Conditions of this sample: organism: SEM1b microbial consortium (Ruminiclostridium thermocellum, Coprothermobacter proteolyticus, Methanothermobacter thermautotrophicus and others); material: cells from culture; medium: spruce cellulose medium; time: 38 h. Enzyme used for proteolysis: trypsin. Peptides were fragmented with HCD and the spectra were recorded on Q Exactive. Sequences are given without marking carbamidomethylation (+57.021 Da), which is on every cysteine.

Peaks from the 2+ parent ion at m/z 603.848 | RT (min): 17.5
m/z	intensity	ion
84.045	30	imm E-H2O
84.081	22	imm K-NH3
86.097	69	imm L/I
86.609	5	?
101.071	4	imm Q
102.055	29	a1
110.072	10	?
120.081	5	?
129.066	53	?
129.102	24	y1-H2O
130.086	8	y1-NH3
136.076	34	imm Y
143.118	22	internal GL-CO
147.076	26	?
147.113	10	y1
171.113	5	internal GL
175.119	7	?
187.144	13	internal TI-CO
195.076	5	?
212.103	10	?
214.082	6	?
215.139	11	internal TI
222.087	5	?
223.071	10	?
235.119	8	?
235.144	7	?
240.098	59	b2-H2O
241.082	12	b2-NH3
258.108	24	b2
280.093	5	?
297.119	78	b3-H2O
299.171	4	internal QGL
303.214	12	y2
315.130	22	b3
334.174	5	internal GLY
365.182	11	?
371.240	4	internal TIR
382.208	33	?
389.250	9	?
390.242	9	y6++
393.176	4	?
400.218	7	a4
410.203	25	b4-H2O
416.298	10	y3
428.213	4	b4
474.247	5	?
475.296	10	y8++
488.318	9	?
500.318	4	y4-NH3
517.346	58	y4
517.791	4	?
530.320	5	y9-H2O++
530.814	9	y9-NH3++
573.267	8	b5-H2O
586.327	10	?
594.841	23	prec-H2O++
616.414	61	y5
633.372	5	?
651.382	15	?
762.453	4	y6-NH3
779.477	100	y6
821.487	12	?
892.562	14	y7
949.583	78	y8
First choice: EQGLYVTIRK (secure, 99%)
Formula: C54H91N15O16
Calculated mass: 1205.6768 Da
Bond coverage: 8 of 9
Protein match: 8-amino-7-oxononanoate synthase (COPRO5265_1289, B5Y9Z4)
Neutral mass: 1205.681 Da
Stretches of unproven order: E1-Q2